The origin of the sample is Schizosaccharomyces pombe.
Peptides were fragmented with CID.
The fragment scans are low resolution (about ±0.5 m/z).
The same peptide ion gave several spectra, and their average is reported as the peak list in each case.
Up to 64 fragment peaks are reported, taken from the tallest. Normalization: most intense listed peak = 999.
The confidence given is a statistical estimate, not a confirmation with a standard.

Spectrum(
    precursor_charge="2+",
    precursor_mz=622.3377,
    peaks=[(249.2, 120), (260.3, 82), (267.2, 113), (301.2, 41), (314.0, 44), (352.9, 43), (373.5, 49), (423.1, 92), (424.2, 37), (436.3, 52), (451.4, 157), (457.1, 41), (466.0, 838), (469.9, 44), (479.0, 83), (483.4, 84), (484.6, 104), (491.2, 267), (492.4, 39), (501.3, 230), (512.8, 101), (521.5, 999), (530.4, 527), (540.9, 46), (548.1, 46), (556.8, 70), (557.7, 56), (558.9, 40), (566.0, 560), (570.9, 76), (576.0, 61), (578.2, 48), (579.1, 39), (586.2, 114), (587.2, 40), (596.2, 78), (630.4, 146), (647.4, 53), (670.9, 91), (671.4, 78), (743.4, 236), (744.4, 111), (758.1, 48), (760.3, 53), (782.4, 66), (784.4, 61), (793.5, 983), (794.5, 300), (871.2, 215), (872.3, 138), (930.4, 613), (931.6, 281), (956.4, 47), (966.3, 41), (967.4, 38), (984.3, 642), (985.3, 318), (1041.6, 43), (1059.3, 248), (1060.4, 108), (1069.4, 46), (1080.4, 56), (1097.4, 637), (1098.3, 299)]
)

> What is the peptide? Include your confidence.
#1 LAEHYEQLLK: 99%

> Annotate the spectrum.
- y2+, 260.3
- b3+, 314.0
- a4+, 423.1
- b4+, 451.4
- y7++, 466.0
- y4-H2O+, 483.4
- y4+, 501.3
- y8++, 530.4
- y9++, 566.0
- a5+, 586.2
- b5-H2O+, 596.2
- y5+, 630.4
- b6+, 743.4
- b6+ iso1, 744.4
- y6+, 793.5
- y6+ iso1, 794.5
- b7+, 871.2
- b7+ iso1, 872.3
- y7+, 930.4
- y7+ iso1, 931.6
- a8+, 956.4
- b8-H2O+, 966.3
- b8+, 984.3
- b8+ iso1, 985.3
- y8-H2O+, 1041.6
- y8+, 1059.3
- y8+ iso1, 1060.4
- b9-NH3+, 1080.4
- b9+, 1097.4
- b9+ iso1, 1098.3

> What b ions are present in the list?
b3, b4, b6, b7, b8 and b9.

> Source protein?
Peptidyl-prolyl cis-trans isomerase pin1 (pin1, O74448), residues 100 to 109.